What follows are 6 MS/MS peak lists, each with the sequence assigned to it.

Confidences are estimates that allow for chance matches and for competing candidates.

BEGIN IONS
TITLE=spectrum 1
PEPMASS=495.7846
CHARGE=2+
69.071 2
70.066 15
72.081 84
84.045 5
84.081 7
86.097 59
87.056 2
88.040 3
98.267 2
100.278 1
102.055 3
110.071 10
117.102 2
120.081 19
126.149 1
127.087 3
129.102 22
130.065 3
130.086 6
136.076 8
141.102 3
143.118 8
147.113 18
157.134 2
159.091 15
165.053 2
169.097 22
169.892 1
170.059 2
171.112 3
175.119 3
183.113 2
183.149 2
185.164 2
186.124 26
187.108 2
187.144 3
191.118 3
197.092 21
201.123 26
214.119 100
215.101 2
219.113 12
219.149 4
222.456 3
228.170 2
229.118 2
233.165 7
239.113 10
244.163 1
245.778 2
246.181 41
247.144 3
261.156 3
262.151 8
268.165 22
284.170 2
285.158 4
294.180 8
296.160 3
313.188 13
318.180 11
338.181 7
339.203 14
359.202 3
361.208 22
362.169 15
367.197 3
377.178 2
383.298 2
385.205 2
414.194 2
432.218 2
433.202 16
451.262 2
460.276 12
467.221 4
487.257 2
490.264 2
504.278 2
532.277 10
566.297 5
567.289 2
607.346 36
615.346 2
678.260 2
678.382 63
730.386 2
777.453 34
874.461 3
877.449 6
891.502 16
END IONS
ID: VNVAFVDVK [near certain]
Chemical formula: C46H75N11O13 | Theoretical neutral mass: 989.5546 Da | Protein match: Uncharacterized protein (SMACR_05372, A0A8S8ZPP8) | Residues the ladder does not order: none
Explained peaks: 147.11 = y1, 246.18 = y2, 361.21 = y3, 460.28 = y4, 607.35 = y5, 678.38 = y6, 777.45 = y7, 891.50 = y8, 214.12 = b2, 313.19 = b3, 129.10 = y1-18, 130.09 = y1-17, 228.17 = y2-18, 874.46 = y8-17, 197.09 = b2-17, 296.16 = b3-17, 367.20 = b4-17, 186.12 = a2, 143.12 = internal VA-28, 171.11 = internal VA, 187.11 = internal VD-28, 191.12 = internal AF-28, 215.10 = internal VD, 219.11 = internal AF, 219.15 = internal FV-28, 247.14 = internal FV, 285.16 = internal NVA, 318.18 = internal VAF, 362.17 = internal FVD, 72.08 = immonium V, 84.08 = immonium K-17, 87.06 = immonium N, 88.04 = immonium D, 120.08 = immonium F

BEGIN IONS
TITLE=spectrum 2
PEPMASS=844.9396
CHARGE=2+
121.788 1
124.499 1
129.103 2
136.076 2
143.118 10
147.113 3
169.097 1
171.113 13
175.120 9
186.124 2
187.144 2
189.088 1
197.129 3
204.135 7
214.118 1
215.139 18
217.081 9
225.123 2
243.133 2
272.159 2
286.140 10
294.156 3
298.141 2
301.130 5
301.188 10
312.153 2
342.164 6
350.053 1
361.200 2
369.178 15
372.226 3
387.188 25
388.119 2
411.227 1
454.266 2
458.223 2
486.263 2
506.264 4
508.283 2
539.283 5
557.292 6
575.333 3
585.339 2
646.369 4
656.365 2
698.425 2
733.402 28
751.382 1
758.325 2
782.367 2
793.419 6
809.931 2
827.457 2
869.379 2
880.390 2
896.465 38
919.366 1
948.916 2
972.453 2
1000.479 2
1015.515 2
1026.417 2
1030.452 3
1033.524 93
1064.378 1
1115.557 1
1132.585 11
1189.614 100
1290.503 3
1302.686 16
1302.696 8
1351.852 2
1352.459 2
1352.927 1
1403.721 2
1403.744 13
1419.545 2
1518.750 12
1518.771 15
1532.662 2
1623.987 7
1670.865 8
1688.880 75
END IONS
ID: AVDTIGVHYSATLWR [near certain]
Chemical formula: C77H117N21O22 | Theoretical neutral mass: 1687.8682 Da | Protein match: sphingolipid C(9)-methyltransferase (SMACR_02133, A0A8S8ZW78) | Residues the ladder does not order: A1-V2, T12-L13
Explained peaks: 175.12 = y1, 361.20 = y2, 575.33 = y4, 646.37 = y5, 733.40 = y6, 896.47 = y7, 1033.52 = y8, 1132.59 = y9, 1189.61 = y10, 1302.70 = y11, 1403.74 = y12, 1518.77 = y13, 171.11 = b2, 286.14 = b3, 387.19 = b4, 557.29 = b6, 656.37 = b7, 793.42 = b8, 1015.52 = y8-18, 1115.56 = y9-17, 751.38 = y13-17(2+), 369.18 = b4-18, 539.28 = b6-18, 143.12 = a2, 1688.88 = parent, 187.14 = internal TI-28, 189.09 = internal DT-28, 197.13 = internal TI-18, 215.14 = internal TI, 217.08 = internal DT, 272.16 = internal TIG, 294.16 = internal GVH, 301.13 = internal HY, 136.08 = immonium Y

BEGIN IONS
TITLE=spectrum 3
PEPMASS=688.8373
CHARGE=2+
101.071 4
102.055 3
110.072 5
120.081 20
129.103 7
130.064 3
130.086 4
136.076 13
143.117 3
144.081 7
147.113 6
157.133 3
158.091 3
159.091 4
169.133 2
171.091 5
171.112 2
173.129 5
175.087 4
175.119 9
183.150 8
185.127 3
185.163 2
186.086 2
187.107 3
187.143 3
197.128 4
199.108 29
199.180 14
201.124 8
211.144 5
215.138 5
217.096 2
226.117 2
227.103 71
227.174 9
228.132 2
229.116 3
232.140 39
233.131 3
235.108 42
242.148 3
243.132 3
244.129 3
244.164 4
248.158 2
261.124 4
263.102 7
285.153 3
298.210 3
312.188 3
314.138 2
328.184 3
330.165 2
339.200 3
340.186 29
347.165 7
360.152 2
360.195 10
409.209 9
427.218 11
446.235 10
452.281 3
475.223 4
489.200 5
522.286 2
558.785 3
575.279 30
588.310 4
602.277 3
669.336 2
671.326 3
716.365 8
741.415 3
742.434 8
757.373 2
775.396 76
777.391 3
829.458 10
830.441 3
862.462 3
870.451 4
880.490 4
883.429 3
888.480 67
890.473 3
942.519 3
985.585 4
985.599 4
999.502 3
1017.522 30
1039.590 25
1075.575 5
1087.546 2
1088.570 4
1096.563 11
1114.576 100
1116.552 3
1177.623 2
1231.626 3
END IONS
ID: DFPELSIEVDGR [near certain]
Chemical formula: C60H93N15O22 | Theoretical neutral mass: 1375.6620 Da | Protein match: V-type proton ATPase catalytic subunit A (SMACR_07533, A0A8S8ZUJ3) | Residues the ladder does not order: D1-F2, S6-I7
Explained peaks: 175.12 = y1, 232.14 = y2, 347.17 = y3, 446.24 = y4, 575.28 = y5, 775.40 = y7, 888.48 = y8, 1017.52 = y9, 1114.58 = y10, 263.10 = b2, 360.15 = b3, 489.20 = b4, 602.28 = b5, 158.09 = y1-17, 999.50 = y9-18, 1096.56 = y10-18, 235.11 = a2, 173.13 = internal LS-28, 199.11 = internal PE-28, 201.12 = internal LS, 215.14 = internal EL-28, 227.10 = internal PE, 229.12 = internal EV, 243.13 = internal EL, 330.17 = internal ELS, 340.19 = internal PEL, 427.22 = internal PELS, 102.06 = immonium E, 120.08 = immonium F

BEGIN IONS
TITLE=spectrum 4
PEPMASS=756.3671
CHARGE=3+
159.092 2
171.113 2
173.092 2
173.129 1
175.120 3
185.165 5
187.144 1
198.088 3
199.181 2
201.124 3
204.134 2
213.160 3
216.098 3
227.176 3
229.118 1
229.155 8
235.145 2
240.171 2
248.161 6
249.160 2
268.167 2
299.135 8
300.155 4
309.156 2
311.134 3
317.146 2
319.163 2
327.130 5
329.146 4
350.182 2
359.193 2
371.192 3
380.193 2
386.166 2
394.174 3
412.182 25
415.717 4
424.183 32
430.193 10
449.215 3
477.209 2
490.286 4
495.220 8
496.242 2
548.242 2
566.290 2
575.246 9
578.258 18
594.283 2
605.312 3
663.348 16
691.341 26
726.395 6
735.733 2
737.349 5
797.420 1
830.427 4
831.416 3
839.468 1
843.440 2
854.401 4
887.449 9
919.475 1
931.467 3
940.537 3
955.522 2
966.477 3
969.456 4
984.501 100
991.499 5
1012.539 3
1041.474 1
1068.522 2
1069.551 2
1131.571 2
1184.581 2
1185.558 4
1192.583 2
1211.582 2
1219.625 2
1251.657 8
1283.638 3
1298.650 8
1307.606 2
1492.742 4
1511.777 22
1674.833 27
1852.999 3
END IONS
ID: (+42.01)-ATNTYPPGGDPGIPGPQDIETK [very likely]
Chemical formula: C99H151N25O36 | Theoretical neutral mass: 2266.0754 Da | Protein match: Major facilitator superfamily (MFS) profile domain-containing protein (SMACR_03677, A0A8S8ZW77) | Residues the ladder does not order: A1-N3, P6-D10, P11-I13, P16-Q17, I19-E20, T21-K22
Explained peaks: 248.16 = y2, 490.29 = y4, 605.31 = y5, 830.43 = y7, 415.72 = y7(2+), 887.45 = y8, 984.50 = y9, 1251.66 = y12, 1674.83 = y17, 329.15 = b3, 430.19 = b4, 359.19 = y3-18, 1068.52 = y21-18(2+), 311.13 = b3-18, 412.18 = b4-18, 575.25 = b5-18, 171.11 = internal GI, 198.09 = internal TN-18, 201.12 = internal DI-28, 216.10 = internal TN, 229.12 = internal DI, 268.17 = internal PGI, 299.14 = internal TNT-18, 309.16 = internal PPGG, 317.15 = internal TNT, 327.13 = internal PGGD, 380.19 = internal PGPQ, 424.18 = internal PPGGD, 495.22 = internal PGPQD

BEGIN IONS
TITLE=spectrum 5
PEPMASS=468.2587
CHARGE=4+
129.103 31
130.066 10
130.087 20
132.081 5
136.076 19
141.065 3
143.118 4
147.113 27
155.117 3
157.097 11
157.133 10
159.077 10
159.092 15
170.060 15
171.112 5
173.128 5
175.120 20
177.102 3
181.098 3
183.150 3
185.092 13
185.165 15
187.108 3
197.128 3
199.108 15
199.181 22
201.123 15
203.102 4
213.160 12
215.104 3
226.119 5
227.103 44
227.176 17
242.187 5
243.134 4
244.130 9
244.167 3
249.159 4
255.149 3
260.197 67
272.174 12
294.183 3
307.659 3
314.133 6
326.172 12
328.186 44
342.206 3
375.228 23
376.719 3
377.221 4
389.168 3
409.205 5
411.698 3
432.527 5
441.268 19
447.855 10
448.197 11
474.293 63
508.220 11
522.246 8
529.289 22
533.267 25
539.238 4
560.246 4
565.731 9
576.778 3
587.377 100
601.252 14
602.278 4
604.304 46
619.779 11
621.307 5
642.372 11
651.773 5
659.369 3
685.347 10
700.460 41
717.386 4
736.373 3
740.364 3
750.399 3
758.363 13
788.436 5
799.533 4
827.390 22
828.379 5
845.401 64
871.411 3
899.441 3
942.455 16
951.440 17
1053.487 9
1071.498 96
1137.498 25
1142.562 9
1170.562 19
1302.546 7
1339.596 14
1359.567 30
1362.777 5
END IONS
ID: DKKDEAASPEVIIVDLK [near certain]
Chemical formula: C82H140N20O29 | Theoretical neutral mass: 1869.0095 Da | Protein match: Clathrin heavy chain (SMACR_05963, A0A8S8ZQY1) | Residues the ladder does not order: D1-K2, K3-A7
Explained peaks: 147.11 = y1, 260.20 = y2, 375.23 = y3, 474.29 = y4, 587.38 = y5, 700.46 = y6, 799.53 = y7, 244.13 = b2, 758.36 = b7, 845.40 = b8, 942.46 = b9, 1071.50 = b10, 1170.56 = b11, 129.10 = y1-18, 130.09 = y1-17, 242.19 = y2-18, 226.12 = b2-18, 227.10 = b2-17, 740.36 = b7-18, 827.39 = b8-18, 828.38 = b8-17, 1053.49 = b10-18, 576.78 = b11-18(2+), 141.07 = internal AS-18, 157.10 = internal SP-28, 159.08 = internal AS, 185.09 = internal SP, 185.17 = internal VI-28, 187.11 = internal VD-28, 199.18 = internal II-28, 213.16 = internal VI, 215.10 = internal VD, 227.18 = internal II, 314.13 = internal SPE, 326.17 = internal PEV, 328.19 = internal IVD, 441.27 = internal IIVD

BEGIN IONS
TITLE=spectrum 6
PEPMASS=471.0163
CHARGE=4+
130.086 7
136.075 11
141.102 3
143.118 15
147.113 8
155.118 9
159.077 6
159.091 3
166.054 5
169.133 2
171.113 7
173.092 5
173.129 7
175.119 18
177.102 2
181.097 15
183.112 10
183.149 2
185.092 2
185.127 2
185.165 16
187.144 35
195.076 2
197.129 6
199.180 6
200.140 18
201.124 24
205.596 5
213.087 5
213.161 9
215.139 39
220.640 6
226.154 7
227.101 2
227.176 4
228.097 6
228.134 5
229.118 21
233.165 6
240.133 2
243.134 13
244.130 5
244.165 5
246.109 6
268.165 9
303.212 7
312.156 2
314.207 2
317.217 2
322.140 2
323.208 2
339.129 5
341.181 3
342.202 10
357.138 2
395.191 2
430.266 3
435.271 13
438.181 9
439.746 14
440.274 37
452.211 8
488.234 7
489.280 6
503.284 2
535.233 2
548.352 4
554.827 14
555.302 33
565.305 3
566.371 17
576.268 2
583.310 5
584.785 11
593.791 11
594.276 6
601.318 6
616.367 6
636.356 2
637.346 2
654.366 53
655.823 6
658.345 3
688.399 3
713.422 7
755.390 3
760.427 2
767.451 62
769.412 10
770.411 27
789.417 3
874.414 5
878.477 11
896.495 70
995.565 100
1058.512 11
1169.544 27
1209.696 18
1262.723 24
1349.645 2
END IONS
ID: LETGSLATIVEIVDHKR [near certain]
Chemical formula: C82H141N23O27 | Theoretical neutral mass: 1880.0367 Da | Protein match: Large ribosomal subunit protein eL14 domain-containing protein (SMACR_01319, A0A8S8ZUU2) | Residues the ladder does not order: L1-E2, T3-S5
Explained peaks: 175.12 = y1, 303.21 = y2, 440.27 = y3, 220.64 = y3(2+), 555.30 = y4, 654.37 = y5, 767.45 = y6, 896.50 = y7, 995.57 = y8, 554.83 = y9(2+), 1209.70 = y10, 243.13 = b2, 488.23 = b5, 601.32 = b6, 636.36 = y5-18, 637.35 = y5-17, 878.48 = y7-18, 439.75 = y7-18(2+), 489.28 = y8-18(2+), 1262.72 = y11-18, 688.40 = y12-18(2+), 760.43 = y14-18(2+), 583.31 = b6-18, 755.39 = b8-18, 215.14 = a2, 159.08 = internal TG, 173.09 = internal AT, 173.13 = internal SL-28, 183.11 = internal SL-18, 185.13 = internal LA, 185.17 = internal IV-28, 201.12 = internal SL, 213.16 = internal IV, 228.10 = internal TGS-18, 229.12 = internal VE, 246.11 = internal TGS, 314.21 = internal TIV, 342.20 = internal IVE

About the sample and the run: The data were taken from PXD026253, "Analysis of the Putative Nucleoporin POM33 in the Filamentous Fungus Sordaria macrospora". organism=Sordaria macrospora. The study asks which proteins interact with the putative nucleoporin POM33 in Sordaria macrospora, and whether it anchors the STRIPAK complex. TagRFP-T pulldowns from a POM33-TagRFP-T complemented deletion strain were compared with a free TagRFP-T control strain, with three biological replicates in two independent experiments, followed by label-free quantification. Enzyme: trypsin. Acquisition was done on Q Exactive HF. Note that fragments of known charge are reported as if singly charged.